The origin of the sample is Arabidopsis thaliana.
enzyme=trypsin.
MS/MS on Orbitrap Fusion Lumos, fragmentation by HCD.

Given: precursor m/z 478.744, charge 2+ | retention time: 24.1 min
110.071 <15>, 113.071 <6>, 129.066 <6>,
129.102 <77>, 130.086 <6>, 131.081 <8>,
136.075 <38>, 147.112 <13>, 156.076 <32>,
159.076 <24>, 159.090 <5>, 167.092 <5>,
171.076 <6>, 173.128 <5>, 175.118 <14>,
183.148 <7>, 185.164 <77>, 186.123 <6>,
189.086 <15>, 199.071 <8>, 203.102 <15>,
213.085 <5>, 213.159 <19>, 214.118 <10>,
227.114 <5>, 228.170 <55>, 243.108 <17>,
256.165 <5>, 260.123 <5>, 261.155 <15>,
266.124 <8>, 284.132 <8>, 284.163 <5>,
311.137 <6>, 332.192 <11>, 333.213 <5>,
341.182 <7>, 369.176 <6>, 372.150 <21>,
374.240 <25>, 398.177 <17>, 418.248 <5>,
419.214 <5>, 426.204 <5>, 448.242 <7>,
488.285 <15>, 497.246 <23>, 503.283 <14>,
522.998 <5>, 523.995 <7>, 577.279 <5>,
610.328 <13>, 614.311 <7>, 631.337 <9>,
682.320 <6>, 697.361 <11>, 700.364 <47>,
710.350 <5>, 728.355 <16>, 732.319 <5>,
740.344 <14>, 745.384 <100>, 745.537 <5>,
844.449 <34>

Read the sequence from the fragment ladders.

The uncharged mass of the precursor at m/z 478.744 (2+) is 955.473 Da.

Reading the y ions from the C-terminus, with water plus a proton (19.018) as the start:
y1 156.076: +137.058 = H
y2 227.114: +71.038 = A
y3 284.132: +57.018 = G
y4 398.177: +114.045 = N
y5 497.246: +99.069 = V
y6 610.328: +113.082 = L/I
y7 697.361: +87.033 = S
Beyond the last y ion, up to the whole peptide (MH+): 259.12 = a gap (could be K + M, in either order)

b ladder as read from the N-terminus, with a proton (1.007) as the base:
b2 159.076: +158.069 = a gap (could be A + S, or G + T, in either order)
b3 260.123: +101.047 = T

The steps fix <158.069>TSLVNGAH, where a mass stands for residues that they leave open. L = Leu or Ile.

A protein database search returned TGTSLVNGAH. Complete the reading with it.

158.069: TG, 158.069 by calculation
The whole peptide comes to 955.472 Da, against 955.473 measured.

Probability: 99%
Explained peaks: 110.071 (imm(H)), 131.081 (a2), 156.076 (y1), 159.076 (b2), 227.114 (y2), 260.123 (b3), 266.124 (y3-H2O), 284.132 (y3), 398.177 (y4), 419.214 (y9-H2O 2+), 497.246 (y5), 610.328 (y6), 697.361 (y7)